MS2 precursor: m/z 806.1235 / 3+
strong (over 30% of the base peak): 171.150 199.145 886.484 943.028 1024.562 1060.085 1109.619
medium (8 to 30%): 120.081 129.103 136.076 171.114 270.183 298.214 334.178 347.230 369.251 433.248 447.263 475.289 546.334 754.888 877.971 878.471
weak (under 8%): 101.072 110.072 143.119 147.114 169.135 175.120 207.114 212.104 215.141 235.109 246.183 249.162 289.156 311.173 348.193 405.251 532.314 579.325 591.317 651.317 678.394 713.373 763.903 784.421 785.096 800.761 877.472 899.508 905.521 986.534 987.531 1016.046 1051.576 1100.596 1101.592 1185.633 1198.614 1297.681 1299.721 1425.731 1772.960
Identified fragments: y1 147.11, y2 246.18, y3 347.23, y4 475.29, y8 899.51, y15^2 886.48, y16^2 943.03, y17^2 1024.56, y18^2 1060.09, y19^2 1109.62, b2 199.15, b3 298.21, b4 369.25, b5 532.31, y1-H2O 129.10, y15-H2O^2 877.47, y15-NH3^2 877.97, y17-NH3^2 1016.05, y18-NH3^2 1051.58, b10-NH3 1100.60, a2 171.15, int. VA-CO 143.12, int. VA 171.11, int. AY-CO 207.11, int. PN 212.10, int. AY 235.11, int. VVA 270.18, int. VAY 334.18, int. AYL 348.19, int. VVAY 433.25, int. VAYL 447.26, imm Q 101.07, imm F 120.08, imm Y 136.08, y15-NH3^2 isotope 878.47, b10-NH3 isotope 1101.59
Rank 1: VVVAYLPNNFPRFPEVVQTVK [secure, 99%]
Mods: none
Monoisotopic mass: 2415.3315 Da
Bond coverage: 10 of 20
Residues the ladder does not order: P7-F13, P14-V17

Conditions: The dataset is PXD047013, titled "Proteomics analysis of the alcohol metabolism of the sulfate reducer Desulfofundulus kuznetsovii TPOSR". Organism(s): Desulfofundulus sp. TPOSR. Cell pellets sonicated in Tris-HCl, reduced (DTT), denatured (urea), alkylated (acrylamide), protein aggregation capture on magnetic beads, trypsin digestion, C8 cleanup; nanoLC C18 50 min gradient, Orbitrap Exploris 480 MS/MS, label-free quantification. Sample conditions: strain: TPOSR (DSM 110707); genome: GCF_011393055.1; material: cells; treatment: lactate (20 mM) as electron donor; time: mid-exponential phase. The enzyme used for digestion was trypsin. The peptide ions were fragmented by HCD; the mass spectrometer was Orbitrap Exploris 480.